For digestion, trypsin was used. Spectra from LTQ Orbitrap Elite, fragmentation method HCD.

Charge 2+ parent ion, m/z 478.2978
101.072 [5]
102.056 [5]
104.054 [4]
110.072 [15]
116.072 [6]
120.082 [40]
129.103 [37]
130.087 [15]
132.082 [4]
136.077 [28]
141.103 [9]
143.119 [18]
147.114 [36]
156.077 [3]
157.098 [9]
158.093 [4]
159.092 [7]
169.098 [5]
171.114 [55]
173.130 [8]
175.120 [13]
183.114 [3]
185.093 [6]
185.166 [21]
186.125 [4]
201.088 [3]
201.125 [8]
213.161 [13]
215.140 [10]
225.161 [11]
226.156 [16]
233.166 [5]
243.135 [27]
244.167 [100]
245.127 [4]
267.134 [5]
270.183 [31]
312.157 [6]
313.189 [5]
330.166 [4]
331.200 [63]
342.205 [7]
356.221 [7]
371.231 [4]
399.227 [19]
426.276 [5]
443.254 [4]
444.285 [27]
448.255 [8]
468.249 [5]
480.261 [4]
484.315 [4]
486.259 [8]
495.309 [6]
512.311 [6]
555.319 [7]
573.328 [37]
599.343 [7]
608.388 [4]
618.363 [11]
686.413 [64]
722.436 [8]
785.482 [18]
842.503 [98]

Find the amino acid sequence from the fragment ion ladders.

The precursor appears at m/z 478.2978 with charge 2+; its neutral mass is 954.581 Da.

Starting from water plus a proton (19.018), the y series reads from the C-terminus:
y1 147.114: +128.096 = K
y2 244.167: +97.053 = P
y3 331.200: +87.033 = S
y4 444.285: +113.085 = L/I
y5 573.328: +129.043 = E
y6 686.413: +113.085 = L/I
y7 785.482: +99.069 = V
y8 842.503: +57.021 = G
Going from the last y ion to the whole peptide (MH+): 113.09 = L/I

In the b series, reading runs from the N-terminus and begins at a proton (1.007):
b2 171.114: +170.107 = maybe A + V, or G + L/I; order not shown
b3 270.183: +99.069 = V
b5 512.311: +242.128 = maybe E + L/I, or K + N; order not shown

The peptide that matches is IGVLEISPK, with a calculated mass of 954.575 Da. The masses do not tell L from I, so that choice is not read from the ladders.

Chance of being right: 99%
Peak identities: y1 (147.114) | y2 (244.167) | y3 (331.200) | y4 (444.285) | y5 (573.328) | y6 (686.413) | y7 (785.482) | y8 (842.503) | b2 (171.114) | b3 (270.183) | b5 (512.311) | y1-H2O (129.103) | y1-NH3 (130.087) | y2-H2O (226.156) | y3-H2O (313.189) | y4-H2O (426.276) | y5-H2O (555.319) | a2 (143.119) | a5 (484.315) | GV internal (157.098) | IS-CO internal (173.130) | IS-H2O internal (183.114) | SP internal (185.093) | VL-CO internal (185.166) | IS internal (201.125) | VL internal (213.161) | LE-CO internal (215.140) | LE internal (243.135) | EIS-H2O internal (312.157) | EIS internal (330.166) | VLE internal (342.205) | LEI internal (356.221) | GVLE internal (399.227) | LEIS internal (443.254) | immonium E (102.056)